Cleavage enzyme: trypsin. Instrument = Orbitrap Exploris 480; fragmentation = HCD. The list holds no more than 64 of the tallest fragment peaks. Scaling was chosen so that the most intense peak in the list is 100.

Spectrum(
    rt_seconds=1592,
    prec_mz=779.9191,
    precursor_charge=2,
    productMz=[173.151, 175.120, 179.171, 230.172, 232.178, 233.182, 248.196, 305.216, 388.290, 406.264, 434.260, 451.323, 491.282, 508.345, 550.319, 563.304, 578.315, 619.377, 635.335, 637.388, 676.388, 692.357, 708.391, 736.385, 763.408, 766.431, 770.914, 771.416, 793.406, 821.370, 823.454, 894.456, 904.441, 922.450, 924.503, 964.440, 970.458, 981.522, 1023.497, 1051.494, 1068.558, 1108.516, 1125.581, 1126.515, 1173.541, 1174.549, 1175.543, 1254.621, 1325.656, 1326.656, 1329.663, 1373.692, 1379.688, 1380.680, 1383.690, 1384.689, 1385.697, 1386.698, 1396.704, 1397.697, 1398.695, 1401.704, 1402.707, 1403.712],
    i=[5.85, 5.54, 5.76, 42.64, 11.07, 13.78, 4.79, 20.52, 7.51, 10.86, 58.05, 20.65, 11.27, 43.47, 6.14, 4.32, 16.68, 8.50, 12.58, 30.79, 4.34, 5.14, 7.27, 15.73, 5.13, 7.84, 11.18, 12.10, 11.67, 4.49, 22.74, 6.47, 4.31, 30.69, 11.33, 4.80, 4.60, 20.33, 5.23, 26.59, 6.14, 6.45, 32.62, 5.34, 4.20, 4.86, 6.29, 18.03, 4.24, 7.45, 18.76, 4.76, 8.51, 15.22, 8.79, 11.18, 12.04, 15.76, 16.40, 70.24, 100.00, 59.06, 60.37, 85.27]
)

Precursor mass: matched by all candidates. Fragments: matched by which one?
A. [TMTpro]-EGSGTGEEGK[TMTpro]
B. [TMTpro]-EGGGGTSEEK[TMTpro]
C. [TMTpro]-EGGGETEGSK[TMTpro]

The answer is A.

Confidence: confident, 99%
Peaks accounted for:
y1 +K[TMTpro]	451.323
y2 +G	508.345
y3 +E	637.388
y4 +E	766.431
y5 +G	823.454
y6 +T	924.503
y7 +G	981.522
y8 +S	1068.558
y9 +G	1125.581
b1 +[TMTpro]-E	434.260
b2 +G	491.282
b3 +S	578.315
b4 +G	635.335
b5 +T	736.385
b6 +G	793.406
b7 +E	922.450
b8 +E	1051.494
b9 +G	1108.516
y3-H2O	619.377
b7-H2O	904.441
a1	406.264
a3	550.319
a5	708.391
a7	894.456
a8	1023.497
precursor-H2O 2+	770.914
whole tag	305.216
precursor-H2O 2+ isotope	771.416